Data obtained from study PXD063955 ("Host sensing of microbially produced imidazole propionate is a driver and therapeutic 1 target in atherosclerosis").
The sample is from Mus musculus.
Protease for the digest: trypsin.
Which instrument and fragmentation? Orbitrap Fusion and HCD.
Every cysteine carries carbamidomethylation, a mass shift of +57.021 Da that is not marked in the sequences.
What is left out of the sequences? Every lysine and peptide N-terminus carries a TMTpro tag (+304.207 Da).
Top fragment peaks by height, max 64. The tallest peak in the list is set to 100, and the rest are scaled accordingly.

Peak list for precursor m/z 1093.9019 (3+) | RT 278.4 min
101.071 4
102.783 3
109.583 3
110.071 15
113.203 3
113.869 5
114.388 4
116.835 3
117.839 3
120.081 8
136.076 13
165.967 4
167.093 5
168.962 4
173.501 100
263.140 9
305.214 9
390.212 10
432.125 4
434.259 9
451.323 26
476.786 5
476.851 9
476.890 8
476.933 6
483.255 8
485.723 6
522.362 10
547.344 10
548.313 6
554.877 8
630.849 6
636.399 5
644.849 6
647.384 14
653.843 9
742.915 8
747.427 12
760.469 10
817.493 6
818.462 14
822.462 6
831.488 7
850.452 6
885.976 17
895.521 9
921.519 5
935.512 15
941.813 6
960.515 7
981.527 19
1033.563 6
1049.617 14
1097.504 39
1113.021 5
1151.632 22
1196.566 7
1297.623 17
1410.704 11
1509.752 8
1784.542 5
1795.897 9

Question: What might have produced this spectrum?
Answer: EIAEAYLGHPVTNAVITVPAYFNDSQR (confidence 99%)

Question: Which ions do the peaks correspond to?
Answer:
101.071  imm(Q)
110.071  imm(H)
120.081  imm(F)
136.076  imm(Y)
305.214  cleaved tag
390.212  y(3)
434.259  b(1)
483.255  internal PVTNA
547.344  b(2)
644.849  b(9)++
742.915  b(11)++
747.427  b(4)
818.462  b(5)
850.452  b(13)++
885.976  b(14)++
935.512  b(15)++
981.527  b(6)
1033.563  b(17)-H2O++
1097.504  y(9)
1151.632  b(8)
1196.566  y(10)
1297.623  y(11)
1410.704  y(12)
1795.897  y(16)

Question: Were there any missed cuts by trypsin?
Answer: It has none.

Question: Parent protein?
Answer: Heat shock 70 kDa protein 1A (Hspa1a, Q61696), residues 129 to 155; the same sequence is also encoded elsewhere (other genes: 3).

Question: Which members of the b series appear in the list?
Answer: b1, b2, b4, b5, b6, b8, b9, b11, b13, b14 and b15.